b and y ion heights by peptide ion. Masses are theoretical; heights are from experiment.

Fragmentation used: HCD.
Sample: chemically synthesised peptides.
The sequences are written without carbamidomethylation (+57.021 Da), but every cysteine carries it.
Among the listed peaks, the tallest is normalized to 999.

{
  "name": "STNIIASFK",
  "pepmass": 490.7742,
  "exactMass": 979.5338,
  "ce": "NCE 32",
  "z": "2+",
  "mz_values": [565.334,452.250,792.461,381.213,189.087,678.419,303.130,294.181,147.113,416.214,893.509,283.171,529.298,339.713,447.258,396.734],
  "intensity_values": [999,710,685,399,379,347,238,224,146,93,24,9,8,6,5,3],
  "assignment": ["y5","y4","y7","y3","b2","y6","b3","y2","y1","b4","y8","y5^2","b5","y6^2","y8^2","y7^2"]
}

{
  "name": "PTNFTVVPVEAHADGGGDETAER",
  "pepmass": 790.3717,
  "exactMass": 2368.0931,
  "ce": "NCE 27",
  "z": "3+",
  "mz_values": [805.856,955.448,855.390,904.924,1086.004,1028.982,313.151,1077.444,460.219,891.380,199.108,1136.527,759.404,1006.407,1610.704,660.335,607.755,175.119,561.267,605.289,682.354,720.316,834.359,643.274,646.835,768.378,707.795],
  "intensity_values": [999,557,541,304,243,209,203,190,160,157,141,132,132,124,118,111,99,62,62,50,45,45,44,43,42,42,36],
  "assignment": ["y16^2","y19^2","y17^2","y18^2","y21^2","y20^2","b3","y11","b4","y9","b2","y22^2","b7","y10","y16","b6","y12^2","y1","b5","y5","b13^2","y6","y8","y13^2","b12^2","b15^2","y14^2"]
}

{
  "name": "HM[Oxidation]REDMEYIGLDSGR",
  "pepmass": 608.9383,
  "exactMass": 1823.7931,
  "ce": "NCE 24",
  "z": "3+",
  "mz_values": [604.305,554.713,611.255,473.181,717.389,639.766,547.283,1108.419,319.172,343.140,434.199,753.821,880.452,844.374,359.198,945.355,696.308,1140.535,440.730,408.660,1009.495,770.857,175.119],
  "intensity_values": [999,699,409,274,208,167,150,135,133,125,118,101,95,86,78,59,38,37,33,22,14,13,11],
  "assignment": ["y6","b8^2","b9^2","b7^2","y7","b10^2","y5","b8","y3","b5^2","y4","b12^2","y8","y14^2","y7^2","b7","b11^2","y10","y8^2","b6^2","y9","y13^2","y1"]
}

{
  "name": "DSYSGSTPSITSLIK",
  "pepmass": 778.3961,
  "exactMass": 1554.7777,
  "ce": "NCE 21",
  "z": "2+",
  "mz_values": [858.529,1103.631,1190.663,959.577,677.367,453.162,1046.609,366.130,698.263,147.113,561.361,597.215,260.197,510.183,460.313,203.066,1409.679,595.835,720.883],
  "intensity_values": [999,421,371,291,282,267,202,176,154,126,99,99,79,78,66,63,57,54,31],
  "assignment": ["y8","y11","y12","y9","y13^2","b4","y10","b3","b7","y1","y5","b6","y2","b5","y4","b2","b14","y12^2","y14^2"]
}

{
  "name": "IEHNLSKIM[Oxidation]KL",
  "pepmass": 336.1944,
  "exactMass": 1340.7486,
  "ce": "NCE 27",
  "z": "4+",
  "mz_values": [404.225,410.229,367.215,368.225,407.232,260.197,520.316,132.102,481.789,424.767,735.443,380.193,494.236,324.709,260.662,648.411,190.600,541.787,247.622,243.134,411.727,848.527,822.447,962.570,283.514],
  "intensity_values": [999,233,221,206,153,142,139,134,133,82,72,70,67,51,36,36,36,20,18,10,9,6,5,4,3],
  "assignment": ["b10^3","y10^3","y9^3","y6^2","y3","y2","y4","y1","y8^2","y7^2","y6","b3","b4","y5^2","y4^2","y5","b3^2","b9^2","b4^2","b2","b7^2","y7","b7","y8","y7^3"]
}

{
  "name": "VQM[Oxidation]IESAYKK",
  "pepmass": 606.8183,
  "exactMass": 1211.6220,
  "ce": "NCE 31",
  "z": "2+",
  "mz_values": [985.502,228.134,838.467,557.284,725.383,596.340,375.170,147.113,493.255,275.208,438.271,509.308,488.254,1113.561,938.429,617.296,775.365],
  "intensity_values": [999,700,467,406,368,237,228,162,161,147,84,71,51,33,31,19,15],
  "assignment": ["y8","b2","y7","y9^2","y6","y5","b3","y1","y8^2","y2","y3","y4","b4","y9","b8","b5","b7"]
}

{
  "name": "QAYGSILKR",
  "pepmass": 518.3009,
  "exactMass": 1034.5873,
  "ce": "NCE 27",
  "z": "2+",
  "mz_values": [836.499,673.436,418.753,200.103,175.119,416.298,616.414,337.221,907.536,529.382,454.272,363.166,303.214,308.711,733.388,620.304,507.220],
  "intensity_values": [999,699,459,378,300,228,204,173,170,168,167,159,120,45,27,24,16],
  "assignment": ["y7","y6","y7^2","b2","y1","y3","y5","y6^2","y8","y4","y8^2","b3","y2","y5^2","b7","b6","b5"]
}

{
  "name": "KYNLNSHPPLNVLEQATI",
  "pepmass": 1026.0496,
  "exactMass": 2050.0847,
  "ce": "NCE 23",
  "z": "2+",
  "mz_values": [909.979,960.502,857.426,874.460,1194.673,810.431,745.909,432.245,962.002,1377.727,674.372,887.483,689.367,954.479,1097.620,1164.616,561.288,233.150,519.293,1490.811,1278.659,292.166],
  "intensity_values": [999,818,448,424,290,161,70,70,42,41,38,37,35,34,33,31,28,27,25,23,19,18],
  "assignment": ["b16^2","b17^2","b7","b15^2","y11","b14^2","b13^2","y4","y17^2","b12","y6","y8","b12^2","b8","y10","b10","y5","y2","b4","b13","b11","b2"]
}

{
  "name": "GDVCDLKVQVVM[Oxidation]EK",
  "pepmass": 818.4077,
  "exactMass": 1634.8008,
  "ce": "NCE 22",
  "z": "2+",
  "mz_values": [732.383,848.455,682.849,423.191,887.429,749.386,976.550,660.266,1213.625,1089.634,522.259,547.182,1015.488,1114.556,276.155,1204.661,788.361,621.328,1360.660,745.355,1364.691,147.113,1489.703,432.155,789.897,272.124,545.320,508.247,602.834,680.834],
  "intensity_values": [999,224,203,189,172,154,152,144,137,126,109,100,91,90,73,70,64,61,59,50,49,43,41,40,38,25,18,18,18,17],
  "assignment": ["y12^2","y7","y11^2","y3","b8","y6","y8","b6","b11","y9","y4","b5","b9","b10","y2","y10","b7","y5","b12","b13^2","y11","y1","b13","b4","y13^2","b3","y9^2","b9^2","y10^2","b12^2"]
}